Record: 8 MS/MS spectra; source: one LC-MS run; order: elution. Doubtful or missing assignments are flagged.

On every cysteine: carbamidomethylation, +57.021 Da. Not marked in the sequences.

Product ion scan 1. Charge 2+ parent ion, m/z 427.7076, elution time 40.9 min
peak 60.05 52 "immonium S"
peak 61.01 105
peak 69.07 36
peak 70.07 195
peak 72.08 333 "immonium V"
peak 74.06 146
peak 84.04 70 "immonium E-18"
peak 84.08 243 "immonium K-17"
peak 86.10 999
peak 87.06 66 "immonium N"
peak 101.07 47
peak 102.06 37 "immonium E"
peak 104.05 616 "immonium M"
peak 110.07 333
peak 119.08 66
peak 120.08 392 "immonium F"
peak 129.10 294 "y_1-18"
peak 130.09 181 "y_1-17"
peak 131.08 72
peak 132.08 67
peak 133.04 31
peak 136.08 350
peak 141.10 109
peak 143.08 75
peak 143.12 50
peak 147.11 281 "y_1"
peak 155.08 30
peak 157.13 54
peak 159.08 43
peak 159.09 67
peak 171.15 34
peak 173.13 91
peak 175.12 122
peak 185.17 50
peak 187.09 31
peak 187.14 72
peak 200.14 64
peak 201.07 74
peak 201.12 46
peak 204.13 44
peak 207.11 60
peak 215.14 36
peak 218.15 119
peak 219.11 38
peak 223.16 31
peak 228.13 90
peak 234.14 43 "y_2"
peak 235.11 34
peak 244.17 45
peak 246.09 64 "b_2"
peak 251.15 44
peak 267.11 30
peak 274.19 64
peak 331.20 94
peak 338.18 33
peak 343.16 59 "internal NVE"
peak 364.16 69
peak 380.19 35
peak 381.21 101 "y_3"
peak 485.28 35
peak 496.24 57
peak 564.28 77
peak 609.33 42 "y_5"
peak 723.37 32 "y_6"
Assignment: MNVEFSK
Chance of being right: 55%
Neutral mass: 853.401 Da

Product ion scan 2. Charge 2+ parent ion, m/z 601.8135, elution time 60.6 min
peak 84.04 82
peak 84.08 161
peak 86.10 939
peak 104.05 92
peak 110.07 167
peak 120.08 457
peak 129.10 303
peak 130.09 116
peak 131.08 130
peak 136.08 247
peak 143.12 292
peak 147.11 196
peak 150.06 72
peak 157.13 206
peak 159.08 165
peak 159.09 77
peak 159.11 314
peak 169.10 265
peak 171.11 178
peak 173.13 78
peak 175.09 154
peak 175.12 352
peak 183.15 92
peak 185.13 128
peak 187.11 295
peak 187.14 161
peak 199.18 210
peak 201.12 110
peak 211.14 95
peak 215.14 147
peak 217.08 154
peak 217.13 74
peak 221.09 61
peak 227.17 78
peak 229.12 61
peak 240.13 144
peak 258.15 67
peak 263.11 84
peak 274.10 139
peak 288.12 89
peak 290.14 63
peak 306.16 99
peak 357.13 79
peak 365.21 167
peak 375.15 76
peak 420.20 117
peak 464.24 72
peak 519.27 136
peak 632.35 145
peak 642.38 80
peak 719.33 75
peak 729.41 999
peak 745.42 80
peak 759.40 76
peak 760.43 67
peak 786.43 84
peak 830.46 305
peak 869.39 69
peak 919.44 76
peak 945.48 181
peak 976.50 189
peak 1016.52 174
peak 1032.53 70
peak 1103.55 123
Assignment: unknown
Neutral mass: 1201.612 Da

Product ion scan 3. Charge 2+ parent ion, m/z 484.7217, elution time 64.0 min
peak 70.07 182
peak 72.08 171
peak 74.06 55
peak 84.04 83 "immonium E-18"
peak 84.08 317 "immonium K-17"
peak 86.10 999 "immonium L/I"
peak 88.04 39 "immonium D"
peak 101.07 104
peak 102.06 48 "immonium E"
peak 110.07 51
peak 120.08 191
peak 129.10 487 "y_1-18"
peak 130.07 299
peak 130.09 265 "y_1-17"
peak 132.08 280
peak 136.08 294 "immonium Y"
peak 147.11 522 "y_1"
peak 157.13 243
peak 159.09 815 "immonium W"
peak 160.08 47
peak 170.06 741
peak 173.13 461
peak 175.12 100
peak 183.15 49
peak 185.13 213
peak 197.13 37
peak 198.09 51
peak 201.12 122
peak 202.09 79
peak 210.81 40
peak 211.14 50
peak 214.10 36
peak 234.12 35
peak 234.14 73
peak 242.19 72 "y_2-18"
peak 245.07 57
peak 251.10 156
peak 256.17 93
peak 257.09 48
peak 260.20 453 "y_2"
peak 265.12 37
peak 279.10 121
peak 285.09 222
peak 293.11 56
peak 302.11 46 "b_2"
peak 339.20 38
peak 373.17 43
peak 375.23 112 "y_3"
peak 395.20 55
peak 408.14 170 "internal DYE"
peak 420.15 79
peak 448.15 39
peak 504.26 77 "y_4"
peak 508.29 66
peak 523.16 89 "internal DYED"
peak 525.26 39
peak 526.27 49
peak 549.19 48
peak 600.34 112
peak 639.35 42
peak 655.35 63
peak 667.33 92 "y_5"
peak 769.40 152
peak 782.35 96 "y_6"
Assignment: WDYEDLK
Chance of being right: 98%
Formula: C45H61N9O15
Monoisotopic mass: 967.4287 Da
Precursor mass error: +0.1 ppm
Bond coverage: 6 of 6
Neutral mass: 967.429 Da
Order not shown by the fragments: none

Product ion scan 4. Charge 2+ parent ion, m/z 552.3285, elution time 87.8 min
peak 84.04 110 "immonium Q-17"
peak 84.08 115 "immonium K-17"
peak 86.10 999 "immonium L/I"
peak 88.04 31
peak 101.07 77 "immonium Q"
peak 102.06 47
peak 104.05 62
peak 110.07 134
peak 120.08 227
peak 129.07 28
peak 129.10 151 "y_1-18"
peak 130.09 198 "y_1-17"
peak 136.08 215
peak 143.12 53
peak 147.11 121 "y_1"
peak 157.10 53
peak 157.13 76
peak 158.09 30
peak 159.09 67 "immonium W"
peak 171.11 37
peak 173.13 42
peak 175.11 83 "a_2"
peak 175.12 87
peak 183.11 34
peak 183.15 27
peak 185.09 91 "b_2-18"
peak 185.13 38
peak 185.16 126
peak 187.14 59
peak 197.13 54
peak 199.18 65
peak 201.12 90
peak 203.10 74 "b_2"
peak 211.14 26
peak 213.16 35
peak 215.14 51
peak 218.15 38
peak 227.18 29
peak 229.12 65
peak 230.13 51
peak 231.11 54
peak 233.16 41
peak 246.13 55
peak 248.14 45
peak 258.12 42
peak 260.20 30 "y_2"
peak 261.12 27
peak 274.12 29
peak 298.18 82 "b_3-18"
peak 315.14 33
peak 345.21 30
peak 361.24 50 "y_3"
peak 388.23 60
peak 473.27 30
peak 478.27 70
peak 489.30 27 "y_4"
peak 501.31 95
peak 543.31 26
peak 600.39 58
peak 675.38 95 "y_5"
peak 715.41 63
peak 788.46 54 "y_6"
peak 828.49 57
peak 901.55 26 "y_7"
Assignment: TTLLWQTLK
Chance of being right: 98%
Formula: C52H86N12O14
Monoisotopic mass: 1102.6386 Da
Precursor mass error: +3.4 ppm
Bond coverage: 7 of 8
Neutral mass: 1102.642 Da
Order not shown by the fragments: none

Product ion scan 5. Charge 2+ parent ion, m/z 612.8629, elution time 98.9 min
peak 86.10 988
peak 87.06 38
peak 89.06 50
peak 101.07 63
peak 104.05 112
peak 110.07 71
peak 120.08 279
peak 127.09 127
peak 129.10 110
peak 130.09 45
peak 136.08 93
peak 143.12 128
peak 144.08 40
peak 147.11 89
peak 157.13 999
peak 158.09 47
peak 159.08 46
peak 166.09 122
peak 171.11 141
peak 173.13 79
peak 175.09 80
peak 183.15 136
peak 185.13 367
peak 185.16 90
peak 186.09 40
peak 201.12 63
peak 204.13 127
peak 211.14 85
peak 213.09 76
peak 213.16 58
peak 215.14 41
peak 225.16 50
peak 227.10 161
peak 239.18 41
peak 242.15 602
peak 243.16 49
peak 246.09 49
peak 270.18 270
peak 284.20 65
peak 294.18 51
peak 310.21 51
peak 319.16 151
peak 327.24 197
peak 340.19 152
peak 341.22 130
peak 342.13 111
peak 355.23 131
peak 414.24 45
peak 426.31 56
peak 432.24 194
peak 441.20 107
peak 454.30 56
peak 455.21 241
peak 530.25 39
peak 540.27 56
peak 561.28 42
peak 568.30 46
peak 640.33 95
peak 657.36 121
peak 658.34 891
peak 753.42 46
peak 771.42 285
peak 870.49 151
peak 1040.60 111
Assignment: unidentified
Neutral mass: 1223.711 Da

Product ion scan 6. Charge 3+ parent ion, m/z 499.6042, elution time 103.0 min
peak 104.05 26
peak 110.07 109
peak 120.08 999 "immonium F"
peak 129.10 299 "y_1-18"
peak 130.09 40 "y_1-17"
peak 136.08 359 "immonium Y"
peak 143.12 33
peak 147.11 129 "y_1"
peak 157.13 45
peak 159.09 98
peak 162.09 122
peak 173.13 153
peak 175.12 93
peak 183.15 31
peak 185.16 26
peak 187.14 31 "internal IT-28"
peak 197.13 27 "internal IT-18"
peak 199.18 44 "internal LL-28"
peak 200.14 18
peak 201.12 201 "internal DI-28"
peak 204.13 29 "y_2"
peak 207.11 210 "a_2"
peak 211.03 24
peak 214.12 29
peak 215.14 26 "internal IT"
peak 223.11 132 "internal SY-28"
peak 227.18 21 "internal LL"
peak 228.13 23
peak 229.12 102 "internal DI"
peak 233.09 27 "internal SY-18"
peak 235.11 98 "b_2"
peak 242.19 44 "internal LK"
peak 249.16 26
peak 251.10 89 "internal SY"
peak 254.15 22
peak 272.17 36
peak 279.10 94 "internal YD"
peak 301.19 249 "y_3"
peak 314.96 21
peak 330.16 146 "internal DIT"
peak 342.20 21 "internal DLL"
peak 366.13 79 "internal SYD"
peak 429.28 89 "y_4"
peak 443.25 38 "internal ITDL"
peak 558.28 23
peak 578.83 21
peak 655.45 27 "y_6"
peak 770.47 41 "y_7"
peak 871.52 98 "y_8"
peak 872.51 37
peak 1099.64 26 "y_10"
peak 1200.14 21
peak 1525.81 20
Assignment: FSYDITDLLKPGK
Chance of being right: 99%
Formula: C70H109N15O21
Monoisotopic mass: 1495.7922 Da
Precursor mass error: -1.0 ppm
Bond coverage: 9 of 12
Neutral mass: 1495.791 Da
Order not shown by the fragments: F1-S2, D4-I5

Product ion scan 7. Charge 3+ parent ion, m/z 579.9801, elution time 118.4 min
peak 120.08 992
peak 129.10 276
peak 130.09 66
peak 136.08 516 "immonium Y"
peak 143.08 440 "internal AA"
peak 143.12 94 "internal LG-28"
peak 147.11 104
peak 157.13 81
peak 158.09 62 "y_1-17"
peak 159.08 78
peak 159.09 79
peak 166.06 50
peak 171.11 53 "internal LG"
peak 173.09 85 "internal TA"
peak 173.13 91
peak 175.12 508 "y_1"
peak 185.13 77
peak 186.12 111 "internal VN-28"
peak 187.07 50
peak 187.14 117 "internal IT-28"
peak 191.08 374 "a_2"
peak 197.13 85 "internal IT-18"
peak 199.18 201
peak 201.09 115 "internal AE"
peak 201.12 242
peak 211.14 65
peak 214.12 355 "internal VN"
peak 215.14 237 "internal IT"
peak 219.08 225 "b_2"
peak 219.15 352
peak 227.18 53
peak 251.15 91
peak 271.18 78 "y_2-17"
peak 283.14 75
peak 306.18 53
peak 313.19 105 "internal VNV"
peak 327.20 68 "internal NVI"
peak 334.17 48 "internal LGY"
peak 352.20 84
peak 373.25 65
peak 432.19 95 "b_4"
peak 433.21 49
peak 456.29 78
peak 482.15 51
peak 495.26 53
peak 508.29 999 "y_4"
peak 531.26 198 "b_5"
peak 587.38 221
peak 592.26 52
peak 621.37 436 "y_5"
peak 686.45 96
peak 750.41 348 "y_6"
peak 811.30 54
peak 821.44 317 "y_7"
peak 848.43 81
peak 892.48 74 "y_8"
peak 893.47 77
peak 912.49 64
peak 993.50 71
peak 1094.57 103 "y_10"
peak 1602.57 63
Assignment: SMVNVITTAAELGYLR
Chance of being right: 99%
Formula: C76H128N20O24S
Monoisotopic mass: 1736.9131 Da
Precursor mass error: +3.1 ppm
Bond coverage: 10 of 15
Neutral mass: 1736.918 Da
Order not shown by the fragments: S1-M2, V3-N4, G13-L15

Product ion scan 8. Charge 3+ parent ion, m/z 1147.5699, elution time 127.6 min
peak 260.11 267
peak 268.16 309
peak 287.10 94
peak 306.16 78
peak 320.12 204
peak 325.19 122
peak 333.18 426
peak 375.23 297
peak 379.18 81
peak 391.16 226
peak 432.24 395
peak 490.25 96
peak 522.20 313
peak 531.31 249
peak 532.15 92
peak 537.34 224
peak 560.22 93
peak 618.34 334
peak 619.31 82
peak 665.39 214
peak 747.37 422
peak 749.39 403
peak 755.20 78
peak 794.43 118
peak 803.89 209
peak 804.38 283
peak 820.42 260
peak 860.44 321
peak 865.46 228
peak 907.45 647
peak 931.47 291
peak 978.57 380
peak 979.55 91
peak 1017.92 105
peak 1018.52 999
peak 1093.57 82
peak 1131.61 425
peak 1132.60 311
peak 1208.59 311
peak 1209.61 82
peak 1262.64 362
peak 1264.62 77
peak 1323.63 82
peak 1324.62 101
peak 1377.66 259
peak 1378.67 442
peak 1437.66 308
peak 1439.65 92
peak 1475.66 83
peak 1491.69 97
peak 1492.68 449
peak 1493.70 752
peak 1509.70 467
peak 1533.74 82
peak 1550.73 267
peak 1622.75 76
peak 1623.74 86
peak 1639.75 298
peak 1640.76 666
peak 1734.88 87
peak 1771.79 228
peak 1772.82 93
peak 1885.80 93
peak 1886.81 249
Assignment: no peptide assigned
Neutral mass: 3439.688 Da

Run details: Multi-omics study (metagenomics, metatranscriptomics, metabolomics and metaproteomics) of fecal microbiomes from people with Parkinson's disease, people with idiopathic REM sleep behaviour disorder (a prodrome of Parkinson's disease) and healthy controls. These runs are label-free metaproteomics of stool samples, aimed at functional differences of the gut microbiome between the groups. The sample: organism: human gut metagenome; material: feces. Proteins were proteolysed with trypsin. The instrument used was Q Exactive HF.